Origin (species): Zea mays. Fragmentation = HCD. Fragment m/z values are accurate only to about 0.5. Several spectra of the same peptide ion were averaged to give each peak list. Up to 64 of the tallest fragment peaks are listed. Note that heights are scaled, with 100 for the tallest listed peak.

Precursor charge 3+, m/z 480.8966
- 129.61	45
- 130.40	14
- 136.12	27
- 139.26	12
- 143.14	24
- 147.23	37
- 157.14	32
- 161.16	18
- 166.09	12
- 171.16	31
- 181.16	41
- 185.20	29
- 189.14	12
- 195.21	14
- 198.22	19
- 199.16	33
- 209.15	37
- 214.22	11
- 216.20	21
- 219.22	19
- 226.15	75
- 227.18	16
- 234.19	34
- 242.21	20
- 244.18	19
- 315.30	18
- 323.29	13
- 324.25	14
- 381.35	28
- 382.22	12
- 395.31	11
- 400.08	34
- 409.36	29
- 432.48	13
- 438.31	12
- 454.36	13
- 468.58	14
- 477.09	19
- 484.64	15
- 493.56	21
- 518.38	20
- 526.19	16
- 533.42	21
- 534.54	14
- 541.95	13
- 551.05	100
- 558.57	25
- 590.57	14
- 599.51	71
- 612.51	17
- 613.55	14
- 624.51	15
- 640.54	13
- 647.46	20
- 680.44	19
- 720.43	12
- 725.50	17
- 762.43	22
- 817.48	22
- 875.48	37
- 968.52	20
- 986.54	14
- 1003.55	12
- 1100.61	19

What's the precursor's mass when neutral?
First m/z − 1.00728, then × 3: 1439.668 Da.

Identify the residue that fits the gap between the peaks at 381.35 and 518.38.
With a residue mass of 137.06, histidine (H) matches the gap of 137.03.

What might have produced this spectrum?
ENPPQLDEHFSK
Estimated confidence: high, 99%

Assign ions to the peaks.
147.23,y1
234.19,y2
381.35,y3
518.38,y4
647.46,y5
762.43,y6
875.48,y7
1003.55,y8
1100.61,y9
551.05,y9^2
599.51,y10^2
400.08,y10^3
244.18,b2
171.16,b3^2
986.54,y8-NH3
541.95,y9-H2O^2
226.15,b2-H2O
323.29,b3-H2O
216.20,a2 or y2-H2O
324.25,y5^2 or b3-NH3
438.31,b4 or y7^2